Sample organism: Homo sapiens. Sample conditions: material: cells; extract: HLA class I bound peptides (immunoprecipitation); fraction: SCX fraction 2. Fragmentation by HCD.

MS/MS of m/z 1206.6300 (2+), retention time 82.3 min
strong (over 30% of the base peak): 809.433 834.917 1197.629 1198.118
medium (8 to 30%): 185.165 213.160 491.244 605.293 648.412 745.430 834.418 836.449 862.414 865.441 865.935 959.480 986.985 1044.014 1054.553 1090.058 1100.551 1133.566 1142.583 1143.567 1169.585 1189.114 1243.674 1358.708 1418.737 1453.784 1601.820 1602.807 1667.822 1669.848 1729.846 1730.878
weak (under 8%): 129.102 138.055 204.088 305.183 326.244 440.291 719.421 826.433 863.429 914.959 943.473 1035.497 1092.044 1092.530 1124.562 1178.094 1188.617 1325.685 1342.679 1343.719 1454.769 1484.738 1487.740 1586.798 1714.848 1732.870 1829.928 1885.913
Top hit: LVINSGNGAVEDRKPSGLNGEASK
Confidence: firm
Elemental formula: C100H170N32O37 | Theoretical neutral mass: 2411.2405 Da | Mass error: +2.1 ppm | Share of listed intensity explained: 54% | Residues whose order the peaks leave open: L1-V2, G8-A9, S16-L18, G20-E21
Assignments: y3 at 305.183; y5 at 491.244; y6 at 605.293; y9 at 862.414; y10 at 959.480; y12 at 1243.674; y13 at 1358.708; y14 at 1487.740; y15 at 1586.798; y17 at 1714.848; y18 2+ at 914.959; y19 at 1885.913; y19 2+ at 943.473; y20 2+ at 986.985; y21 2+ at 1044.014; y22 2+ at 1100.551; b2 at 213.160; b3 at 326.244; b4 at 440.291; b9 at 826.433; b11 at 1054.553; b12 at 1169.585; b13 at 1325.685; b14 at 1453.784; b22 2+ at 1090.058; b23 2+ at 1133.566; y1-H2O at 129.102; y21-NH3 2+ at 1035.497; y22-NH3 2+ at 1092.044; b23-H2O 2+ at 1124.562; a2 at 185.165; parent-H2O 2+ at 1197.629; parent-NH3 2+ at 1198.118